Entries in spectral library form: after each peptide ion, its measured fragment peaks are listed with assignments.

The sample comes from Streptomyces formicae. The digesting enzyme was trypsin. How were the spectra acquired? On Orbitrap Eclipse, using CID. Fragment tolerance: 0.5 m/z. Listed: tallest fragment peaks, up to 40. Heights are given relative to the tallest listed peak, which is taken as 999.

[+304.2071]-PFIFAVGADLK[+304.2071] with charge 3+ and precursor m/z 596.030
MZ=295.14|INT=112
MZ=366.11|INT=56
MZ=440.72|INT=191 = b5^2+
MZ=441.25|INT=99
MZ=448.73|INT=56
MZ=449.23|INT=56
MZ=451.28|INT=999 = y1
MZ=452.30|INT=151 = y1 13C
MZ=458.85|INT=65
MZ=479.32|INT=55
MZ=490.35|INT=523 = b6^2+
MZ=490.91|INT=89
MZ=518.83|INT=371 = b7^2+
MZ=519.37|INT=130
MZ=521.79|INT=71
MZ=522.33|INT=505
MZ=522.87|INT=131
MZ=538.38|INT=55
MZ=554.36|INT=433 = b8^2+
MZ=554.85|INT=213
MZ=561.02|INT=61
MZ=564.38|INT=200 = y2
MZ=578.35|INT=93
MZ=586.84|INT=149
MZ=587.32|INT=156
MZ=611.85|INT=280 = b9^2+
MZ=612.31|INT=85
MZ=668.43|INT=850 = b10^2+
MZ=668.95|INT=358
MZ=679.43|INT=222 = y3
MZ=687.31|INT=142
MZ=687.89|INT=103
MZ=712.44|INT=88
MZ=750.49|INT=55 = y4
MZ=807.48|INT=117 = y5
MZ=860.52|INT=62
MZ=880.49|INT=100 = b5
MZ=896.54|INT=265
MZ=897.49|INT=74
MZ=930.57|INT=67
ID confidence: 99%

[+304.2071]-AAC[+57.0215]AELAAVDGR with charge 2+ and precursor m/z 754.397
MZ=232.11|INT=249 = y2
MZ=376.20|INT=133 = b1
MZ=447.28|INT=73 = b2
MZ=460.72|INT=102
MZ=496.29|INT=111
MZ=588.28|INT=61 = y6
MZ=607.22|INT=91 = b3
MZ=620.31|INT=84
MZ=701.40|INT=243 = y7
MZ=710.29|INT=73
MZ=710.67|INT=65
MZ=711.36|INT=88
MZ=718.83|INT=376
MZ=719.55|INT=202
MZ=719.95|INT=59
MZ=737.34|INT=61
MZ=745.45|INT=136 = precursor-H2O^2+
MZ=745.95|INT=59
MZ=807.44|INT=271 = b5
MZ=901.52|INT=74 = y9
MZ=920.51|INT=156 = b6
MZ=991.55|INT=208 = b7
MZ=1053.86|INT=56
MZ=1061.50|INT=144 = y10
MZ=1062.57|INT=192 = b8
MZ=1132.52|INT=370 = y11
MZ=1133.53|INT=74 = y11 13C
MZ=1161.59|INT=132 = b9
MZ=1203.52|INT=56
MZ=1276.65|INT=999 = b10
MZ=1277.69|INT=81 = b10 13C
MZ=1278.58|INT=154
MZ=1346.63|INT=160
MZ=1347.60|INT=241
MZ=1348.67|INT=60
MZ=1349.72|INT=64
MZ=1350.67|INT=97
MZ=1351.70|INT=841
MZ=1352.66|INT=938
MZ=1353.67|INT=200
ID confidence: 99%